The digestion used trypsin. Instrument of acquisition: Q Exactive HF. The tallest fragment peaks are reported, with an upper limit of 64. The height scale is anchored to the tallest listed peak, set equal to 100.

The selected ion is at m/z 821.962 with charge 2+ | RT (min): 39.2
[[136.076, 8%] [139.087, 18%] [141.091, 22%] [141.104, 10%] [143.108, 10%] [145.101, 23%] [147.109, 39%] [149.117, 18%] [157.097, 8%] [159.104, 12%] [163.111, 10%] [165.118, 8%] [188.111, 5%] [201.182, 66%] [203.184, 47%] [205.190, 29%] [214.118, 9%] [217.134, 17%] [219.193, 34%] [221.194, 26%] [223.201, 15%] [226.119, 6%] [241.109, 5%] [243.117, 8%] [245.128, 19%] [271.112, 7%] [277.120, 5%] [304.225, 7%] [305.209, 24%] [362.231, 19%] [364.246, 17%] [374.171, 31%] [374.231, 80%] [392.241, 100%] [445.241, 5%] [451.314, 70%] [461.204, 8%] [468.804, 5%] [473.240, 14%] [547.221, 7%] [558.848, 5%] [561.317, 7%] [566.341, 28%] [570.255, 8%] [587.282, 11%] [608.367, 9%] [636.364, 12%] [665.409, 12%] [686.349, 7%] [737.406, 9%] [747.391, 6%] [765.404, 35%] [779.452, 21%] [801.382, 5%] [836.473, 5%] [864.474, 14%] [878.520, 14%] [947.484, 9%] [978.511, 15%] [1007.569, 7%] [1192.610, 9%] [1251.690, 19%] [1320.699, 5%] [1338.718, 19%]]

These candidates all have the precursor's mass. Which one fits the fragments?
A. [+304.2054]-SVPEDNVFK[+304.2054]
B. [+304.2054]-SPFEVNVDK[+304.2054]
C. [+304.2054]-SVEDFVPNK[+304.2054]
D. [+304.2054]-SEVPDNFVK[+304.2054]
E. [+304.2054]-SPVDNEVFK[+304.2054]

Option B.

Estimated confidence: very high, 99%
Fragment ions:
305.209 → whole tag
364.246 → a1
374.171 → internal PFE
392.241 → b1
451.314 → y1
473.240 → internal PFEV
566.341 → y2
587.282 → internal PFEVN
608.367 → a3
636.364 → b3
665.409 → y3
686.349 → internal PFEVNV
737.406 → a4
747.391 → b4-H2O
765.404 → b4
779.452 → y4
836.473 → a5
864.474 → b5
878.520 → y5
978.511 → b6
1007.569 → y6
1192.610 → b8
1251.690 → y8